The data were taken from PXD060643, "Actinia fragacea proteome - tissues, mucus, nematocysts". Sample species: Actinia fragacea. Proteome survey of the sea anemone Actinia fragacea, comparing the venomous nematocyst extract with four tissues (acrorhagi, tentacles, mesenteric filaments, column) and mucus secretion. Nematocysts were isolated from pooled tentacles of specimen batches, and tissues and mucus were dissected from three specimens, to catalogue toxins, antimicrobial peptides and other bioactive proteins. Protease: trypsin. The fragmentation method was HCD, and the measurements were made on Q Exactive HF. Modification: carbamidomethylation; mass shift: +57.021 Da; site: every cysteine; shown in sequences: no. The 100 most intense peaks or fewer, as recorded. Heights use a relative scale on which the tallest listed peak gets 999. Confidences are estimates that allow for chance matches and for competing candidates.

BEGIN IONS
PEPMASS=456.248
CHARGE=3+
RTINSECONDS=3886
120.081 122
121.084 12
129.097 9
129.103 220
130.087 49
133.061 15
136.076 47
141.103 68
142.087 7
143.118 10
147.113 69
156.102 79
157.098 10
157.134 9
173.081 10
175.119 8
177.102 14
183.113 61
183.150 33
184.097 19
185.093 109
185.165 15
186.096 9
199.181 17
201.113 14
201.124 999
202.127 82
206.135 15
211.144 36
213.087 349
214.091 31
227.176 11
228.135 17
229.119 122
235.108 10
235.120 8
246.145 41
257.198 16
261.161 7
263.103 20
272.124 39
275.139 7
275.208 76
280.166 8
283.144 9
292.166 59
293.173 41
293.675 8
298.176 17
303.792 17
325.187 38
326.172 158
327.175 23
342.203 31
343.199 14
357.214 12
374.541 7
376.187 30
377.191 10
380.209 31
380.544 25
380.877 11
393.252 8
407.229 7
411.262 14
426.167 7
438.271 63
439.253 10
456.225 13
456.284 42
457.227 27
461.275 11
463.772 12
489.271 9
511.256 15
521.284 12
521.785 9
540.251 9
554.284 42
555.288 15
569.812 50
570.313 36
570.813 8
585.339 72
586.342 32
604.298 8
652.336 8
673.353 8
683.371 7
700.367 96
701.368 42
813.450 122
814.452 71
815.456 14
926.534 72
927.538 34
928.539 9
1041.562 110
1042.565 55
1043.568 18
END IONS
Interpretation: DIPDIIDFYKK - 0.99
Formula: C65H99N13O19; Calculated mass: 1365.7180 Da; Backbone bonds with an ion: 9 of 10; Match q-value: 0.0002; Measured neutral mass: 1365.722 Da; Stretches of unproven order: D1-I2
Explained peaks:
120.081: imm. F
121.084: imm. F isotope
129.103: y1-H2O
130.087: y1-NH3
136.076: imm. Y
147.113: y1
183.150: IP-CO internal
185.093: PD-CO internal
186.096: PD-CO internal isotope
199.181: II-CO internal
201.124: a2
202.127: a2 isotope
211.144: IP internal
213.087: PD internal
214.091: PD internal isotope
227.176: II internal
229.119: b2
235.108: DF-CO internal
257.198: y2-H2O
263.103: DF internal
275.208: y2
292.166: YK internal
293.173: y4++
293.675: y4++ isotope
298.176: a3
326.172: b3
327.175: b3 isotope
342.203: DII internal
376.187: IDF internal
377.191: IDF internal isotope
380.209: y9+++
380.544: y9+++ isotope
380.877: y9+++ 2nd isotope
407.229: y6++
426.167: DFY internal
438.271: y3
439.253: IPDI internal
457.227: DIID internal
463.772: y7++
489.271: IIDF internal
521.284: y8++
521.785: y8++ isotope
554.284: b5
555.288: b5 isotope
569.812: y9++
570.313: y9++ isotope
570.813: y9++ 2nd isotope
585.339: y4
586.342: y4 isotope
700.367: y5
701.368: y5 isotope
813.450: y6
814.452: y6 isotope
815.456: y6 2nd isotope
926.534: y7
927.538: y7 isotope
928.539: y7 2nd isotope
1041.562: y8
1042.565: y8 isotope
1043.568: y8 2nd isotope